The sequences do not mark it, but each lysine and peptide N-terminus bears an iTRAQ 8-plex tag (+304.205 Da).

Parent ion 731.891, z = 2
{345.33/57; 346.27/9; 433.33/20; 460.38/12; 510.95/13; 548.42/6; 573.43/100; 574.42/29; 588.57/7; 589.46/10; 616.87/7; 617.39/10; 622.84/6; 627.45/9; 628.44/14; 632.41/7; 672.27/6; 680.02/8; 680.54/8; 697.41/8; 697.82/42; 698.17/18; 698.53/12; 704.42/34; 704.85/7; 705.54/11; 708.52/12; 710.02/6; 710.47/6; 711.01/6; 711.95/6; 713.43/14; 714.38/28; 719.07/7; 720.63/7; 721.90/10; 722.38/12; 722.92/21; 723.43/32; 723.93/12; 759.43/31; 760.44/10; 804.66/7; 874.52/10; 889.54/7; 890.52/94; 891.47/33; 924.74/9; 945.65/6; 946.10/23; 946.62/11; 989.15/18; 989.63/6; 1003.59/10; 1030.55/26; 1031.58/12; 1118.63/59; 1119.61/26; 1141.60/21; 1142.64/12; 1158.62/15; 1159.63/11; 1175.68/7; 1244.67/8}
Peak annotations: y3 = 345.33, y4 = 460.38, y5 = 573.43, y7 = 759.43, y8 = 874.52, y10 = 1030.55, b1 = 433.33, b3 = 589.46, b4 = 704.42, b6 = 890.52, b7 = 1003.59, b8 = 1118.63, b9 = 1175.68, b9-NH3 = 1158.62, precursor-H2O++ = 722.92, y5 iso1 = 574.42, y7 iso1 = 760.44, b6 iso1 = 891.47, y10 iso1 = 1031.58, b8 iso1 = 1119.61, b9-NH3 iso1 = 1159.63
Candidate: QGVDADIN[+0.9840]GLR - 99%
Mods: deamidation on N8; Monoisotopic mass: 1461.7730 Da; Intensity explained: 56%; Cleavages seen: 7 of 10; Organism: Homo sapiens; Measured neutral mass: 1461.767 Da; Residues the ladder does not order: G2-V3, A5-D6, L10-R11

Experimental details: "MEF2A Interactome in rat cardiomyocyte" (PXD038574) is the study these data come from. Origin (species): Rattus norvegicus. Experimental condition: strain: Sprague Dawley; material: primary neonatal cardiomyocytes; treatment: anti-Flag immunoprecipitation; medium: DMEM/F12 with 10% fetal bovine serum; mixed conditions: 3 Flag-MEF2A transfected and 3 non-transfected control IPs. The peptides result from digestion with trypsin. Tandem mass spectra were obtained on Orbitrap Fusion by means of CID fragmentation. The fragment scans are low resolution (about ±0.5 m/z).